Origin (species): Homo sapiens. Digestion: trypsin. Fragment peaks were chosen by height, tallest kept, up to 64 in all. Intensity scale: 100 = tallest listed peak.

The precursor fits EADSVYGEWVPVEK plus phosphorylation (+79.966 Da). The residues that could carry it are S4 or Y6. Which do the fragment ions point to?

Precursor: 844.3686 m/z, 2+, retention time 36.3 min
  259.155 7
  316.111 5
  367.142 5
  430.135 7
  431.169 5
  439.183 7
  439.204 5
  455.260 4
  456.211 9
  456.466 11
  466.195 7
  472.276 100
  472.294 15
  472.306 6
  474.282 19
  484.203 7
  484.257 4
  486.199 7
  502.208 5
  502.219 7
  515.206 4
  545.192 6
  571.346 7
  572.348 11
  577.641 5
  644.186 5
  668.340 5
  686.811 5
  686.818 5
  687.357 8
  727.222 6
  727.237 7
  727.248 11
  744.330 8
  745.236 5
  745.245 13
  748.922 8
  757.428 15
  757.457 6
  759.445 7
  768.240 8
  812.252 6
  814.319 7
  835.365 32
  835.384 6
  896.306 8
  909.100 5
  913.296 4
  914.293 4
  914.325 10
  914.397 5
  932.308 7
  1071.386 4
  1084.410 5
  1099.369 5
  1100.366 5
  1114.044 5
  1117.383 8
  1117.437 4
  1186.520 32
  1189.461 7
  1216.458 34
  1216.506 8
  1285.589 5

What is seen for b_5 at 502.219, y_9 at 1186.520 and y_10 at 1285.589 fits Y6 and does not fit S4. The modified site is Y6, giving EADSVY(ph)GEWVPVEK.

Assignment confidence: very strong
Interpreted peaks: 316.111 b_3, 430.135 internal-SVY(ph), 472.276 y_4, 484.203 b_5-H2O, 502.219 b_5, 571.346 y_5, 686.811 y_11++, 727.237 b_6-H2O, 744.330 y_12++, 745.245 b_6, 757.428 y_6, 835.365 prec-H2O++, 913.296 b_8-H2O, 914.293 b_8-H2O isotope, 1099.369 b_9-H2O, 1100.366 b_9-H2O isotope, 1117.383 b_9, 1186.520 y_9, 1216.458 b_10, 1285.589 y_10